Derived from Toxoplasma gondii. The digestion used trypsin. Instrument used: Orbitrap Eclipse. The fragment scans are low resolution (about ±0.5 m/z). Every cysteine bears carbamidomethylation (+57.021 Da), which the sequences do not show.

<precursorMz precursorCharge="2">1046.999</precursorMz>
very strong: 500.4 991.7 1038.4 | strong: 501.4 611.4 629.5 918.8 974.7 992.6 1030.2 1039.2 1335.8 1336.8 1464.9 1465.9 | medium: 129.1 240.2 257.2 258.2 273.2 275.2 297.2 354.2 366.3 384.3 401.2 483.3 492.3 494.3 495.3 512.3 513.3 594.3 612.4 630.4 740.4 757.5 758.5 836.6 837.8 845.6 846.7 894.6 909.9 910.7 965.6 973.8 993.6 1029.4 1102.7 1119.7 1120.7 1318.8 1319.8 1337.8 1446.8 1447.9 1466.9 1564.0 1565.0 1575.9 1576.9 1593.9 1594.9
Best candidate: EQGSQVESEKPHQEPQQK
Estimated confidence: very high, 99%
Other candidates: -
Mods: none
Elemental formula: C86H137N27O34
Intensity explained: 70%
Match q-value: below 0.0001
Protein's organism: Toxoplasma gondii
Explained peaks:
  240.2 b2-H2O
  257.2 y2-H2O
  258.2 b2
  275.2 y2
  297.2 b3-H2O
  384.3 b4-H2O
  483.3 y4-NH3
  500.4 y4
  501.4 y4 isotope
  512.3 b5-H2O
  611.4 b6-H2O
  629.5 b6 or y5
  740.4 b7-H2O
  757.5 y6
  758.5 b7
  845.6 b8
  894.6 y7
  918.8 y16 2+
  991.7 y8
  992.6 y8 isotope
  1038.4 parent-H2O 2+
  1102.7 b10
  1119.7 y9
  1120.7 y9 isotope
  1318.8 b12-H2O or y11-NH3
  1335.8 y11
  1336.8 b12
  1337.8 b12 isotope
  1446.8 b13-H2O or y12-H2O
  1447.9 y12-NH3 or b13-NH3
  1464.9 y12
  1465.9 y12 isotope
  1564.0 y13
  1565.0 y13 isotope
  1575.9 b14-H2O
  1593.9 b14
  1594.9 b14 isotope